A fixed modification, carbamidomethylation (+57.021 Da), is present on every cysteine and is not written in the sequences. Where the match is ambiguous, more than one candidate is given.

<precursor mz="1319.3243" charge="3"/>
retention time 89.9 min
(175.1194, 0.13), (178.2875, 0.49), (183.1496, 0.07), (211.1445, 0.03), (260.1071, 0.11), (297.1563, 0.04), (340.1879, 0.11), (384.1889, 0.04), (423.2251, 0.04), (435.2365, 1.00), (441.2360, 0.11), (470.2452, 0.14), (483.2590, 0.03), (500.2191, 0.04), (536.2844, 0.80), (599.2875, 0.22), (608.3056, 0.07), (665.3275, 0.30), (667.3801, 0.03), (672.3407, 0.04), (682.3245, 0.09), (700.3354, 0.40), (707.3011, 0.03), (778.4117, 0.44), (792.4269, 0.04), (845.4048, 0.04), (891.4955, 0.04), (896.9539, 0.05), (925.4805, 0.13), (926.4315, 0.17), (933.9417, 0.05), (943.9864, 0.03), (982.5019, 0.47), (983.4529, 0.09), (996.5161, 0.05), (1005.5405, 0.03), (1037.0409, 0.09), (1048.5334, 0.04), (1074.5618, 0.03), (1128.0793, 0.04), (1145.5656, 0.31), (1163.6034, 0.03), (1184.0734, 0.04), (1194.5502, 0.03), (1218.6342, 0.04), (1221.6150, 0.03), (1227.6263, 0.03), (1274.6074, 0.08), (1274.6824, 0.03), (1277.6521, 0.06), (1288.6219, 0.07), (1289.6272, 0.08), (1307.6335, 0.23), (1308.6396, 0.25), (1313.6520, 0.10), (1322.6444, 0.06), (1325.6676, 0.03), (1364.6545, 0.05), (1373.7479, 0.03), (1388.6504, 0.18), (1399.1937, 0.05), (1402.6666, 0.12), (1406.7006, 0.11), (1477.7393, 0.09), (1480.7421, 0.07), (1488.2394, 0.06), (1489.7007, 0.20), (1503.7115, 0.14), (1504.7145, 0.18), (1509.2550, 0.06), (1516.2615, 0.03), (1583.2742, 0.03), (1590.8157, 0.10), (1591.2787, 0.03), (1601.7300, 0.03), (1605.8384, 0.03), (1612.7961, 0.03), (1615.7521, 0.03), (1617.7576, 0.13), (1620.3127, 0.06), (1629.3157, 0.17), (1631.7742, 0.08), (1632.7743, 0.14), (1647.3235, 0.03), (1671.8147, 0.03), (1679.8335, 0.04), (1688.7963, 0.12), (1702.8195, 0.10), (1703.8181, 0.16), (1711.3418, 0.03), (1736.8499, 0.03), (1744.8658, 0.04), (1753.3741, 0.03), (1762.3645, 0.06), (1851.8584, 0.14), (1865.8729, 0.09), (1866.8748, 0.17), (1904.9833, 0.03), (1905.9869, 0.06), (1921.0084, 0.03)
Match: unassigned

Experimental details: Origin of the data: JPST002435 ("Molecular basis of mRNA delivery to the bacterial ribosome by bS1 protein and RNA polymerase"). The material is from Escherichia coli. Sample details: fraction: peptide SEC fraction 6. Cleavage enzyme: trypsin. Instrument: Orbitrap Fusion Lumos, HCD.